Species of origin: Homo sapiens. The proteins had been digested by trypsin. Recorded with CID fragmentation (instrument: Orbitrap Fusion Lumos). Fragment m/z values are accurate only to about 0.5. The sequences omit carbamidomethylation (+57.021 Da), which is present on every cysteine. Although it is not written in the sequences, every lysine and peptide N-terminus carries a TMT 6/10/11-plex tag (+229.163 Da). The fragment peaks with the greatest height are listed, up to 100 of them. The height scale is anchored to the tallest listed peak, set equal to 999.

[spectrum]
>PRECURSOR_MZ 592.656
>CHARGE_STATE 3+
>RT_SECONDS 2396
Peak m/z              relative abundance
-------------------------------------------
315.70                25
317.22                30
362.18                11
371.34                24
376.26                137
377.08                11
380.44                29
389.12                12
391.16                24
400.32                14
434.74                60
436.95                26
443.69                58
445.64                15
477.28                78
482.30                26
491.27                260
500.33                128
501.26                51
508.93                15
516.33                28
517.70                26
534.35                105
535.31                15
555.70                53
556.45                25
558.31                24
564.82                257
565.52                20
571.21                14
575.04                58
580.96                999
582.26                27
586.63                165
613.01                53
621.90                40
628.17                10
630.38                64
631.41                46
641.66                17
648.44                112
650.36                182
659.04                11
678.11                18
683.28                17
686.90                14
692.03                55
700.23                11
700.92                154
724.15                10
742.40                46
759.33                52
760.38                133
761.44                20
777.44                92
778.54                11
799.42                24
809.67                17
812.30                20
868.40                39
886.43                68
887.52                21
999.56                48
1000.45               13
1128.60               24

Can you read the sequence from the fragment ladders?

A precursor at m/z 592.656 with charge 3+ means a neutral mass of 1774.946 Da.

In the y series, reading runs from the C-terminus and begins at water plus a proton (19.018):
y1 376.26: +357.24 = K(+229.16)
y2 477.28: +101.02 = T
y3 534.35: +57.07 = G
y4 648.44: +114.09 = N
y5 777.44: +129.00 = E
Interval from the last y ion to the full peptide (MH+): 998.51 = an unresolved gap

In the b series, reading runs from the N-terminus and begins at a proton (1.007):
b1 317.22: +316.21 = S with the terminal +229.16
b 558.31: +241.09 = a gap that fits L/I + Q (order open)
b 742.40: +184.09 = a gap that fits A + L/I, or P + S (order open)
b 799.42: +57.02 = G
b 886.43: +87.01 = S
b 999.56: +113.13 = L/I
b 1128.60: +129.04 = E

Reading, N- to C-terminus: S<241.09><184.09>GSLENGTK (unresolved stretches are given as masses). L is written for L/I.

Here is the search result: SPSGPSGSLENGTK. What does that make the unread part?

241.09 Da is PSG, whose residues add up to 241.106.
184.09 Da is PS, whose residues add up to 184.085.
Total: 1774.947 Da calculated, 1774.946 Da from the precursor.

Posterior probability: 99%
What each peak is: 491.27 [b9-H2O++], 564.82 [b10++], 650.36 [b12++], 586.63 [p-H2O+++], 700.92 [b13++], 376.26 [y1+], 760.38 [y5-NH3+], 500.33 [b9++], 648.44 [y4+], 534.35 [y3+], 777.44 [y5+], 477.28 [y2+], 886.43 [b8+], 630.38 [y4-H2O+], 434.74 [b8-H2O++], 443.69 [b8++], 759.33 [y5-H2O+], 999.56 [b9+], 742.40 [b6+], 621.90 [b11++], 868.40 [b8-H2O+], 317.22 [b1+], 516.33 [y3-H2O+], 517.70 [y8++], 558.31 [b4+], 799.42 [b7+], 1128.60 [b10+], 887.52 [b8+ isotope], 761.44 [y5-NH3+ isotope], 535.31 [y3+ isotope], 1000.45 [b9+ isotope], 778.54 [y5+ isotope], 377.08 [y1+ isotope]